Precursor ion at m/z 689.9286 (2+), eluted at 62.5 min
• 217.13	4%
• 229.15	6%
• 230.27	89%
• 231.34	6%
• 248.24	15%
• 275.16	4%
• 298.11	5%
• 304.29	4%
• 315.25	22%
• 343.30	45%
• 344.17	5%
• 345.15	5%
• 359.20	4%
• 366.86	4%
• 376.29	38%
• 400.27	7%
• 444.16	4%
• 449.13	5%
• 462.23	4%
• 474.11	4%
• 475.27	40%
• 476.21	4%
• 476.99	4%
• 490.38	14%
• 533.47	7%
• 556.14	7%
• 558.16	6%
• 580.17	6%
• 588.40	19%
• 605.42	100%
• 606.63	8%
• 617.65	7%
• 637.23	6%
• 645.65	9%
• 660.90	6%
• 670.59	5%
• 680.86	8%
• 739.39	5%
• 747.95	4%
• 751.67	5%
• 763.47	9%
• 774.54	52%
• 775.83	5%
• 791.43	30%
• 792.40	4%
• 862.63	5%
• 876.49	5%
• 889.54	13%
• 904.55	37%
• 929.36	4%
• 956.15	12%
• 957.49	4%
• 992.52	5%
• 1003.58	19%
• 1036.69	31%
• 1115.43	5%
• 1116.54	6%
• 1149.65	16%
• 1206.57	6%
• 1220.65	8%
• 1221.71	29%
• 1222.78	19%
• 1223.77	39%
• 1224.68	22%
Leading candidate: (tmt)-LFDWIVK(tmt)
Match confidence: 99%
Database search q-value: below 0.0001
Source protein: Unconventional myosin-Ia (Myo1a, O88329)
Position in protein: 353-359
Explained peaks:
605.42	b3
774.54	y4
343.30	b1
475.27	y2
376.29	y1
904.55	b5
1036.69	y6
791.43	b4
315.25	a1
1003.58	b6
588.40	y3
490.38	b2
889.54	y5
763.47	a4
876.49	a5
792.40	b4 iso1
359.20	y1-NH3
476.21	y2 iso1

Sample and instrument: Material from Mus musculus was analysed. Protein reduced, alkylated, chloroform/methanol extracted, trypsin digested, TMT 10-plex labelled and pooled; high-pH reversed-phase fractionation into 18 super-fractions; nanoLC C18 on Orbitrap Eclipse with SPS-MS3 reporter quantification. Protease: trypsin. These spectra were measured on Orbitrap Eclipse. The fragment scans are low resolution (about ±0.5 m/z).